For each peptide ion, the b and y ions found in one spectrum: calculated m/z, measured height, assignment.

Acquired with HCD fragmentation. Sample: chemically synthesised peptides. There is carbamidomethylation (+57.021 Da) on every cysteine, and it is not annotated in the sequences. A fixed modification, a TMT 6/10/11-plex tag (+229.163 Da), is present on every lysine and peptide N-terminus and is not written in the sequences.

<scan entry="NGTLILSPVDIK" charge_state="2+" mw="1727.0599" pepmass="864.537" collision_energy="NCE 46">
<Mz>344.213 376.276 401.235 489.360 502.282 604.387 615.366 703.455 728.450 800.508 841.534 887.540 928.567 1000.624</Mz>
<int>370 769 300 669 999 160 929 30 490 150 140 80 50 20</int>
<label>"b1+" "y1+" "b2+" "y2+" "b3+" "y3+" "b4+" "y4+" "b5+" "y5+" "b6+" "y6+" "b7+" "y7+"</label>
</scan>

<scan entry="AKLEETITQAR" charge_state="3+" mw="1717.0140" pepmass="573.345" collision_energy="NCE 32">
<Mz>175.119 246.156 301.207 329.736 374.215 386.278 450.800 475.262 515.321 565.845 588.346 622.387 672.911 689.394 709.414 736.940 772.458 818.437 947.479 1029.635 1060.563 1130.682</Mz>
<int>819 80 140 310 60 290 709 180 649 999 150 639 569 360 280 340 440 360 170 20 120 20</int>
<label>"y1+" "y2+" "b1+" "b2++" "y3+" "b3++" "b4++" "y4+" "b5++" "b6++" "y5+" "b7++" "b8++" "y6+" "y10++" "b9++" "b10++" "y7+" "y8+" "b5+" "y9+" "b6+"</label>
</scan>

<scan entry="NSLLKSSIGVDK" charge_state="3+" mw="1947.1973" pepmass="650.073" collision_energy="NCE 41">
<Mz>344.213 376.276 431.245 491.303 507.839 544.329 551.355 590.371 594.871 646.403 647.393 651.413 657.413 679.924 702.945 729.458 759.487 760.477 786.972 803.003 847.509 934.541</Mz>
<int>320 999 370 240 200 390 170 100 290 90 440 140 310 190 80 50 50 130 200 70 170 310</int>
<label>"b1+" "y1+" "b2+" "y2+" "b5++" "b3+" "b6++" "y3+" "b7++" "y8++" "y4+" "b8++" "b4+" "b9++" "y9++" "b10++" "y10++" "y5+" "b11++" "y11++" "y6+" "y7+"</label>
</scan>

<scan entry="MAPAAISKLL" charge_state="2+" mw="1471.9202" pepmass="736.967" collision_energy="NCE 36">
<Mz>361.211 432.248 521.347 529.301 600.338 671.375 689.476 784.459 802.560 873.597 944.634 1041.687 1112.724</Mz>
<int>849 999 10 30 80 210 240 170 90 70 50 529 230</int>
<label>"b1+" "b2+" "y8++" "b3+" "b4+" "b5+" "y4+" "b6+" "y5+" "y6+" "y7+" "y8+" "y9+"</label>
</scan>

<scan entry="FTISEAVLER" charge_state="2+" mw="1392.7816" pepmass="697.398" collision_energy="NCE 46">
<Mz>175.119 304.162 377.239 417.246 478.286 516.314 587.351 591.370 678.402 716.394 803.426 807.445 878.482 916.510 977.551 1017.557 1219.677</Mz>
<int>999 120 420 100 470 70 260 290 340 40 90 709 380 70 50 70 40</int>
<label>"y1+" "y2+" "b1+" "y3+" "b2+" "y4+" "y5+" "b3+" "b4+" "y6+" "y7+" "b5+" "b6+" "y8+" "b7+" "y9+" "b9+"</label>
</scan>